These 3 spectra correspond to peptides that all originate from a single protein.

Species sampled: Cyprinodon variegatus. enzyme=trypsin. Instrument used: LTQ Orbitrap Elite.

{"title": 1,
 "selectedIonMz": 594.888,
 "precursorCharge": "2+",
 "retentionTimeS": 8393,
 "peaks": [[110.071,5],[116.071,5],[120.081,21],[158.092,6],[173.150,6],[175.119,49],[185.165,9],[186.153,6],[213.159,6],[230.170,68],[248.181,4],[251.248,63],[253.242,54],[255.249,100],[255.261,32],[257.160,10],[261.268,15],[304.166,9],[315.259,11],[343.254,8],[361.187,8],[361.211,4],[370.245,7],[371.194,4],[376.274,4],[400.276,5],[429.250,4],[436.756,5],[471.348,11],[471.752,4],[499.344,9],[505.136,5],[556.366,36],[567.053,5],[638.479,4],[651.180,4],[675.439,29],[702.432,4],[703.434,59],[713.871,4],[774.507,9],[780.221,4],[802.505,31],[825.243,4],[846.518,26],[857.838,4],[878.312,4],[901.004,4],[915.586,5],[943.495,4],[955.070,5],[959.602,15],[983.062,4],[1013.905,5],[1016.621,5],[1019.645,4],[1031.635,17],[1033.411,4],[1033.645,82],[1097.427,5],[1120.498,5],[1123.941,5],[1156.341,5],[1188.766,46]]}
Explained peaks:
120.081  immonium F
158.092  y1-NH3
175.119  y1
230.170  intact tag
257.160  y2-NH3
304.166  int. VGF
315.259  a1
343.254  b1
361.187  int. GVGF
370.245  y3-NH3
400.276  b2
471.348  a3
499.344  b3
556.366  b4
675.439  a5
703.434  b5
774.507  a6
802.505  b6
846.518  y8
915.586  b7
1188.766  prec
Match: [TMT6plex]-LGVGFVLVR (almost certain, 99%)

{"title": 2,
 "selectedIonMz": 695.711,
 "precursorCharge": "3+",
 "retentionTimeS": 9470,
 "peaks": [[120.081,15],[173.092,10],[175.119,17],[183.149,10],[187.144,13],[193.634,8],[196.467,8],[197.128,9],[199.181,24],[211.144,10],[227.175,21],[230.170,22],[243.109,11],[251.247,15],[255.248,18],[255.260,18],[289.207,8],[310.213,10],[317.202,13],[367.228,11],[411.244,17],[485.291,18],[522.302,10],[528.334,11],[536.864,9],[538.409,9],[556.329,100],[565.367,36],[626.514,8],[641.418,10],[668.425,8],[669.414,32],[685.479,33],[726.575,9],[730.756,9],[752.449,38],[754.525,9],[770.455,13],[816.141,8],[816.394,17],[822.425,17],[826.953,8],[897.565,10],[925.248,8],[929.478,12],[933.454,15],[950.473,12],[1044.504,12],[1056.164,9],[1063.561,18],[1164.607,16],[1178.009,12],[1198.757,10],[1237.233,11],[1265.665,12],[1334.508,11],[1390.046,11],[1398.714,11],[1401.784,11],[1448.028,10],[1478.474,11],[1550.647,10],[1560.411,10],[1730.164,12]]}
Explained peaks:
120.081  immonium F
175.119  y1
230.170  intact tag
289.207  a1
317.202  b1
411.244  y3
485.291  b3
528.334  a4
556.329  b4
641.418  a5
669.414  b5
752.449  b6-H2O
770.455  b6
816.394  y6
929.478  y7
1044.504  y8
1398.714  y12-H2O
Match: [TMT6plex]-SPAALTAVTDLFEEHVR (almost certain, 99%)

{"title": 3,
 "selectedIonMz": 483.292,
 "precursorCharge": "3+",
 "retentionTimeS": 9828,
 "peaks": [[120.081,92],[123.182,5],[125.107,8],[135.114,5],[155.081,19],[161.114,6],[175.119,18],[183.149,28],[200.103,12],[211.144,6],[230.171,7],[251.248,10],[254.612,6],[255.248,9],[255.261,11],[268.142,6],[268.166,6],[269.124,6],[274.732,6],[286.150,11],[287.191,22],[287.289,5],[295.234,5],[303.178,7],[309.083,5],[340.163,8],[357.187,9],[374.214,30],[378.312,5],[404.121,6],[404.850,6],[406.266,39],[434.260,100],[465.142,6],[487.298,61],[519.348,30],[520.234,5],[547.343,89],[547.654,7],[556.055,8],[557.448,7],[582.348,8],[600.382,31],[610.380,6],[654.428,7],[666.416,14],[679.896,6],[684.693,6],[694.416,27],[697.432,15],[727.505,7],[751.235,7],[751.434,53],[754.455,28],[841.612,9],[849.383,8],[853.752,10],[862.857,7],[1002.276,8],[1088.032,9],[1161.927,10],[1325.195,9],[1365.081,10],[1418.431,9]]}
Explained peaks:
120.081  immonium F
155.081  int. GP
175.119  y1
183.149  int. PL-CO
200.103  int. AQ
211.144  int. PL
230.171  intact tag
268.166  int. GPL
286.150  y2-NH3
287.191  b1
303.178  y2
357.187  y3-NH3
374.214  y3
406.266  a2
434.260  b2
487.298  y4
519.348  a3
547.343  b3
600.382  y5
666.416  a4
694.416  b4
697.432  y6
751.434  b5
754.455  y7
Match: [TMT6plex]-GFLFGPLLAQR (almost certain, 99%)

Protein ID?
Adenine phosphoribosyltransferase (A0A3Q2CGX3).

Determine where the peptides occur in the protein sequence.
SPAALTAVTDLFEEHVR (38-54), GFLFGPLLAQR (70-80), LGVGFVLVR (81-89).

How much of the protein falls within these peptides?
Sequence coverage: 37/181 residues, 20%.